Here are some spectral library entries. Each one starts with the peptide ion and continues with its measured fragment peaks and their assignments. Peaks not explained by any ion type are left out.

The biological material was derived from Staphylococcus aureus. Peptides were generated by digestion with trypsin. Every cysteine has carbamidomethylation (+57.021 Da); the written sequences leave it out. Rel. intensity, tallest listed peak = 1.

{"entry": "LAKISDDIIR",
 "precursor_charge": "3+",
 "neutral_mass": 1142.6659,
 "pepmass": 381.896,
 "productMz": [84.081,86.097,157.134,175.119,200.140,201.123,242.187,288.203,313.222,363.197,401.288,480.281,515.799,516.313,631.337,718.373,743.392,831.457],
 "I": [0.24,1.00,0.05,0.10,0.13,0.03,0.03,0.18,0.05,0.03,0.10,0.05,0.07,0.10,0.03,0.18,0.03,0.20],
 "ion": ["Imm-K-17","Imm-L/I","a2","y1","internal AK","internal IS","internal KI","y2","b3","b7-18(2+)","y3","y8(2+)","y9(2+)","y4","y5","y6","b7","y7"]}
Reliability: very high

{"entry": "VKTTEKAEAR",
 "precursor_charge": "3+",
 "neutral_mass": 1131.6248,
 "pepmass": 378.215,
 "productMz": [84.081,102.056,175.107,175.121,185.093,203.103,228.170,246.156,287.668,343.185,345.194,352.191,372.211,375.200,402.714,444.234,446.236,453.238,508.278,508.777,517.286,574.332,703.373,804.420,905.467],
 "I": [0.62,0.08,0.13,0.07,0.11,0.13,0.13,0.41,0.10,0.13,0.11,0.08,0.12,0.20,0.26,0.20,0.47,1.00,0.09,0.12,0.59,0.26,0.26,0.11,0.10],
 "ion": ["Imm-K-17","Imm-E","internal TT-28","y1","internal TT-18","internal TT","b2","y2","y5(2+)","y6-18(2+)","y9(3+)","y6(2+)","p-18(3+)","y3","y7(2+)","y8-18(2+)","y4","y8(2+)","y9-18(2+)","y9-17(2+)","y9(2+)","y5","y6","y7","y8"]}
Reliability: very high

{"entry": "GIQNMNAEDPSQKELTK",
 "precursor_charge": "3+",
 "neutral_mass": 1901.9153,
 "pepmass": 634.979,
 "productMz": [143.118,147.113,248.161,361.241,465.767,623.324,680.345,858.400,930.532,1045.546,1174.580],
 "I": [1.00,0.26,0.22,0.15,0.71,0.14,0.27,0.20,0.71,0.22,0.14],
 "ion": ["a2","y1","y2","y3","y8(2+)","y11(2+)","y12(2+)","y15-17(2+)","y8","y9","y10"]}
Reliability: very high

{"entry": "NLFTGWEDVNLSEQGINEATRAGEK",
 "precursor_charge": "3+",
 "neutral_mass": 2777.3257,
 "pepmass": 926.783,
 "productMz": [200.140,221.129,228.135,249.124,375.203,858.933,908.468,965.981,975.487,1030.505,1123.538,1145.600,1152.054,1193.579,1202.577,1273.657,1276.122,1402.703,1489.725,1716.868],
 "I": [1.00,0.15,0.39,0.13,0.39,0.16,0.17,0.18,0.17,0.36,0.24,0.21,0.47,0.15,0.46,0.14,0.39,0.11,0.29,0.17],
 "ion": ["a2","internal FT-28","b2","internal FT","b3","y16(2+)","y17(2+)","y18(2+)","y9","y19(2+)","y20(2+)","y11","y21(2+)","y22-18(2+)","y22(2+)","y12","y23(2+)","y13","y14","y16"]}
Reliability: very high